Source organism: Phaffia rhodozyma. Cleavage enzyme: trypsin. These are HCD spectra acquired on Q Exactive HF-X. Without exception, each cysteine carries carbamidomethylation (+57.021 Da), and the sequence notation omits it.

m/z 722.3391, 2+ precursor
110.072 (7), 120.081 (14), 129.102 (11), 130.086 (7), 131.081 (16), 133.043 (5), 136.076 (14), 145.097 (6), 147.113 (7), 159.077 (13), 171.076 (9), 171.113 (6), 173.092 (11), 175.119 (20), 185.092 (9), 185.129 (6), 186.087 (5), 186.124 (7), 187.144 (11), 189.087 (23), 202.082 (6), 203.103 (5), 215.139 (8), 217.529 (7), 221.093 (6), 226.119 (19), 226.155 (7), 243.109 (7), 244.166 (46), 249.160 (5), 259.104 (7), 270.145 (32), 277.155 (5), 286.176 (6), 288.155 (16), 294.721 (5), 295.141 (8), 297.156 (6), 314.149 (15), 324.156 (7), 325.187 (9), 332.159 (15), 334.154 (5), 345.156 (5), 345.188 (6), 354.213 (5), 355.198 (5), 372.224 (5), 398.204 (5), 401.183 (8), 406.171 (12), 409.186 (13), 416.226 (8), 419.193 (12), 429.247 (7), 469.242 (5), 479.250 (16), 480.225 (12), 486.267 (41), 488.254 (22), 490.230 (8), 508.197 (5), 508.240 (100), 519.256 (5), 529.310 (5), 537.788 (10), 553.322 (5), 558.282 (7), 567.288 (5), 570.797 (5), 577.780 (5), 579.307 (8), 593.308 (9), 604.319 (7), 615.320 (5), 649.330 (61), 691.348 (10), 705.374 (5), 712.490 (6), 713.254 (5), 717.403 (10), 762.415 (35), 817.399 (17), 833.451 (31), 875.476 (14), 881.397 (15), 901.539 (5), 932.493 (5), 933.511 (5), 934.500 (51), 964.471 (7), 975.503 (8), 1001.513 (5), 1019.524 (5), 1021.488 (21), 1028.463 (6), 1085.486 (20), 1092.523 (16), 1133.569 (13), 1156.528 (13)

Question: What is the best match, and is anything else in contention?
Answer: {"TSVAGFCQLASM[+15.9949]R": "99%"}

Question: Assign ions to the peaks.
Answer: 120.081 imm(F), 133.043 imm(C(cam)), 171.076 b2-H2O, 175.119 y1, 189.087 b2, 270.145 b3-H2O, 288.155 b3, 345.188 y3-CH4SO, 398.204 b5-H2O, 409.186 y3, 416.226 y4-CH4SO, 480.225 y4, 529.310 y5-CH4SO, 593.308 y5, 817.399 y7-CH4SO, 881.397 y7, 964.471 y8-CH4SO, 1021.488 y9-CH4SO, 1028.463 y8, 1085.486 y9, 1092.523 y10-CH4SO, 1156.528 y10

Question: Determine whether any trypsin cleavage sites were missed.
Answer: The peptide contains none.

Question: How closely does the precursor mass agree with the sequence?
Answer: Error in ppm: -0.7 (calculated m/z 722.3396).